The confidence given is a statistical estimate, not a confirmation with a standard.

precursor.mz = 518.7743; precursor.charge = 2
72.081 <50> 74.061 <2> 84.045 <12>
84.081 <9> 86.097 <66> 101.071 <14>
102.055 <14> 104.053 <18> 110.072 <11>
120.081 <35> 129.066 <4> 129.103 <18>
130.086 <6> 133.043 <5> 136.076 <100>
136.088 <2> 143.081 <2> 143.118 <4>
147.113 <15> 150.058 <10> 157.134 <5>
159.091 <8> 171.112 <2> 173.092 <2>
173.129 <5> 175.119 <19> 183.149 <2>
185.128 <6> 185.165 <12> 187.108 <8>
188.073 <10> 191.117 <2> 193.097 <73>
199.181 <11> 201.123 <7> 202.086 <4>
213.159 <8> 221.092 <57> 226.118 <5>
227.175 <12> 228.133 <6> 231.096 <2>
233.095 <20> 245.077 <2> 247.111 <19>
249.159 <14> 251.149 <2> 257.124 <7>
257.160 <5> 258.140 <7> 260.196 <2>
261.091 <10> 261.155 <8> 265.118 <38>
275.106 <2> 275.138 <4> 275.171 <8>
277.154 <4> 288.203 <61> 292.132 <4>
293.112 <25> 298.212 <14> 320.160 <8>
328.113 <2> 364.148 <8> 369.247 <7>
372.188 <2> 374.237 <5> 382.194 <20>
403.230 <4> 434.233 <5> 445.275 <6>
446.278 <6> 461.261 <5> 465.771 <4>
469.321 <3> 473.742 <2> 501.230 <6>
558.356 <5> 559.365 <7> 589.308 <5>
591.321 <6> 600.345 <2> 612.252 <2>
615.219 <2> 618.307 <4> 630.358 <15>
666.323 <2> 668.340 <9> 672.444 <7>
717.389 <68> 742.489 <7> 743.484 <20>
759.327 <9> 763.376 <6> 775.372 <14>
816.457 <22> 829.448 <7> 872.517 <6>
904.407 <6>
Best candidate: GYVSINDIR
Estimated confidence: very strong
Molecular formula: C45H73N13O15; Monoisotopic mass: 1035.5349 Da; Precursor error: -0.8 ppm; Explained intensity: 45%; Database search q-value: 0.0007; Protein match: Glycerol-3-phosphate dehydrogenase (PSYICH_LOCUS5953, A0A9P0CNW8); Position in protein: 637-645; Species: Psylliodes chrysocephalus; Observed mass: 1035.534 Da
Peak assignments: 136.08 (immonium Y) | 193.10 (a2) | 717.39 (y6) | 86.10 (immonium L/I) | 288.20 (y2) | 221.09 (b2) | 72.08 (immonium V) | 816.46 (y7) | 175.12 (y1) | 630.36 (y5) | 187.11 (int. VS) | 320.16 (b3) | 201.12 (int. SI) | 228.13 (int. IN) | 173.13 (int. SI-CO) | 403.23 (y3)

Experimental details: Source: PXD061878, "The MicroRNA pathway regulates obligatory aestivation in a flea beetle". The sample was sourced from Psylliodes chrysocephalus. Proteolysis was carried out with trypsin. The peptide ions were fragmented by HCD; the mass spectrometer was Q Exactive.